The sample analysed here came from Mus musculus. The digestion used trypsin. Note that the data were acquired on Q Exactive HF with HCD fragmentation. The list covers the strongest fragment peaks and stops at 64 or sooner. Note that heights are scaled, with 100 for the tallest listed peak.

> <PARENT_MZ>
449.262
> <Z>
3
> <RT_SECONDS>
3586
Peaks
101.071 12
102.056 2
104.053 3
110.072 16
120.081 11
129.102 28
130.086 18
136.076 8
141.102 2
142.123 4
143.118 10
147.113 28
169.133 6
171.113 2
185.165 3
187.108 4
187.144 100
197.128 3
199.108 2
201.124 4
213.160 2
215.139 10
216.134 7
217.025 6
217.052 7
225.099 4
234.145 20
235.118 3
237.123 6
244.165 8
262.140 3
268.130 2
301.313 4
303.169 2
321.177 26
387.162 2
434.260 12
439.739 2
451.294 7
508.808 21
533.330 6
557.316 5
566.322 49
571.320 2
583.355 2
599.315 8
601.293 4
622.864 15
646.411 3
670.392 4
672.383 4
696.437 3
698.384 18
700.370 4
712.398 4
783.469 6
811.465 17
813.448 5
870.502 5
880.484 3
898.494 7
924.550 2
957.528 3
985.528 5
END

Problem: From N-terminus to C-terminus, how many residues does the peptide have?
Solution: 12 residues.

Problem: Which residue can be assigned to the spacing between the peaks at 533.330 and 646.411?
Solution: Observed 113.081, residue mass 113.084, matched to leucine or isoleucine (L/I).

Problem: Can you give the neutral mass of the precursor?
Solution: It comes to 1344.764 Da, via (m/z − 1.00728) × 3.

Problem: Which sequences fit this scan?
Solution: TLDDRVLVISSK
Reliability: almost certain

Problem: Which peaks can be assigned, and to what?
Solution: 129.102 (y1-H2O), 130.086 (y1-NH3), 147.113 (y1), 185.165 (internal VL-CO), 187.144 (a2), 197.128 (b2-H2O), 201.124 (internal IS), 213.160 (internal VL), 215.139 (b2), 216.134 (y2-H2O), 234.145 (y2), 303.169 (y3-H2O), 321.177 (y3), 387.162 (internal DDR), 434.260 (y4), 451.294 (y8++), 508.808 (y9++), 533.330 (y5), 557.316 (y10-H2O++), 566.322 (y10++), 601.293 (b5), 622.864 (y11++), 646.411 (y6), 813.448 (b7)

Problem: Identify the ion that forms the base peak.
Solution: m/z 187.144 corresponds to a2, i.e. the first 2 residues (TL), charge 1+, minus CO.

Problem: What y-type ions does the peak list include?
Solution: y1, y2, y3, y4, y5, y6, y8, y9, y10 and y11.